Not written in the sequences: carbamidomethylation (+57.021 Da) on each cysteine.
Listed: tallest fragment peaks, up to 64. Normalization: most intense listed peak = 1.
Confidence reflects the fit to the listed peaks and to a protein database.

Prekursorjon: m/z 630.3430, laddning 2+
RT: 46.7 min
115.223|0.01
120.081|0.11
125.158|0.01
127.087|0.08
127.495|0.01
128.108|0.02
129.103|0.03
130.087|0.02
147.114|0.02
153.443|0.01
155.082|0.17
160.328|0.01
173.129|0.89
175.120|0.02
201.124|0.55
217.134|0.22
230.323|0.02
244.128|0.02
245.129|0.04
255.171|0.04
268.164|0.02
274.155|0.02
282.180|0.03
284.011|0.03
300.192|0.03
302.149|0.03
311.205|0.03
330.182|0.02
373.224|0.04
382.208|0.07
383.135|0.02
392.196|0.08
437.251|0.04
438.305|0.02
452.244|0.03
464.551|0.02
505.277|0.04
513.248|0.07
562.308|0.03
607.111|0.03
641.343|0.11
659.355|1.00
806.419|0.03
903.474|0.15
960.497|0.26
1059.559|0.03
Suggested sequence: SLVGPFPGLNMK
Confidence: 99%
Mass error: -2.3 ppm; Explained intensity: 89%; Bond coverage: 9 of 11; Protein match: Probable serine carboxypeptidase CPVL (CPVL, Q9H3G5); Position in protein: 61-72; Protein's organism: Homo sapiens; Precursor neutral mass: 1258.671 Da
Interpreted peaks:
115.223|0.01 none
120.081|0.11 F immonium
125.158|0.01 none
127.087|0.08 internal-GP-CO
127.495|0.01 none
128.108|0.02 none
129.103|0.03 y1-H2O
130.087|0.02 y1-NH3
147.114|0.02 y1
153.443|0.01 none
155.082|0.17 internal-GP
160.328|0.01 none
173.129|0.89 a2
175.120|0.02 none
201.124|0.55 b2
217.134|0.22 internal-PF-CO
230.323|0.02 none
244.128|0.02 none
245.129|0.04 internal-PF
255.171|0.04 none
268.164|0.02 internal-PGL
274.155|0.02 none
282.180|0.03 b3-H2O
284.011|0.03 none
300.192|0.03 b3
302.149|0.03 internal-GPF
311.205|0.03 none
330.182|0.02 y6 2+
373.224|0.04 none
382.208|0.07 internal-PGLN
383.135|0.02 none
392.196|0.08 y3
437.251|0.04 none
438.305|0.02 none
452.244|0.03 y8 2+
464.551|0.02 none
505.277|0.04 y4
513.248|0.07 internal-PGLNM
562.308|0.03 y5
607.111|0.03 none
641.343|0.11 none
659.355|1.00 y6
806.419|0.03 y7
903.474|0.15 y8
960.497|0.26 y9
1059.559|0.03 y10

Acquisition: Sampled organism(s): Homo sapiens. Fragmentation was carried out by HCD.